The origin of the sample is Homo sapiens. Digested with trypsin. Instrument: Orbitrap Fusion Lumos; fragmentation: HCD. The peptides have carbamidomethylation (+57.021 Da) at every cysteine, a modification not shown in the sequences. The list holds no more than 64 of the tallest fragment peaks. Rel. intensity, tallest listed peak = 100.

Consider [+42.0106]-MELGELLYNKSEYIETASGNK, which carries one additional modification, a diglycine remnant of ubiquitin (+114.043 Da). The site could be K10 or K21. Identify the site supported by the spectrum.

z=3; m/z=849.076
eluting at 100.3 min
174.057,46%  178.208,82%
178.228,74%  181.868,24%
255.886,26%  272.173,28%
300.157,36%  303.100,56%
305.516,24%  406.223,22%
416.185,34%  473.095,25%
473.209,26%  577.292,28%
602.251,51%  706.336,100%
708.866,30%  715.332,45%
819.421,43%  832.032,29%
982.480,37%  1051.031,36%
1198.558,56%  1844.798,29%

The site is K10, that is, [+42.0106]-MELGELLYNK[+114.0429]SEYIETASGNK. Localization to K10 is in line with y7 at 706.336, y8 at 819.421 and y11 at 1198.558; localization to K21 is not.

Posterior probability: 0.99
Fragment annotation: 577.292 [y6], 706.336 [y7], 819.421 [y8], 982.480 [y9], 1198.558 [y11], 174.057 [b1], 303.100 [b2], 416.185 [b3], 473.209 [b4], 602.251 [b5], 715.332 [b6], 300.157 [int ELG]